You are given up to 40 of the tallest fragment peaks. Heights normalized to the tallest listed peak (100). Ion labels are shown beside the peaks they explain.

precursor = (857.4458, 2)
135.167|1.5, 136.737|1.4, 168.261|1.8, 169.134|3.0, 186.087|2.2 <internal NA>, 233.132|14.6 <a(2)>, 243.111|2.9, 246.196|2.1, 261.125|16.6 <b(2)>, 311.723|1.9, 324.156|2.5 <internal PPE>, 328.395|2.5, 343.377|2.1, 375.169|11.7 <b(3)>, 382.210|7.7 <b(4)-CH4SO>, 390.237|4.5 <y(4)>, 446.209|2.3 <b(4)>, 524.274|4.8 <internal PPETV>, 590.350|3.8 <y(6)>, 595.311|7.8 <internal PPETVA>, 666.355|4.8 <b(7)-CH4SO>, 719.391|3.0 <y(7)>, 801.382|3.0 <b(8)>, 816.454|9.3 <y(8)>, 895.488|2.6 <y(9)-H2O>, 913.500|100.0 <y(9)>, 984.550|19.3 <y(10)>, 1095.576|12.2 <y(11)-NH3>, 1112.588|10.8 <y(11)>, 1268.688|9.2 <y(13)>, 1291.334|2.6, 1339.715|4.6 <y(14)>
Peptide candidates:
1. M(ox)INAGVQAPPETVAATK (prob. 0.99)
Modified residues: oxidation on M1 | Elemental formula: C73H124N20O25S | Cleavages seen: 10 of 16 | Protein: MICOS complex subunit MIC60 (LOC113494706, A0A7E5VKW5) | Residues: 291-307 | Precursor neutral mass: 1712.877 Da

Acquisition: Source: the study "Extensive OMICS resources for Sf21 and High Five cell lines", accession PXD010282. Species listed for the study: Spodoptera frugiperda and Trichoplusia ni. Conditions of this sample: strain: High Five; material: cells; extract: tryptic peptides, high pH reversed-phase prefractionated; method: MaxQuant Andromeda peak list, HCD FTMS. Proteins were subjected to digestion with trypsin. Processing: isotope clusters collapsed and converted to charge 1; other peaks left as measured.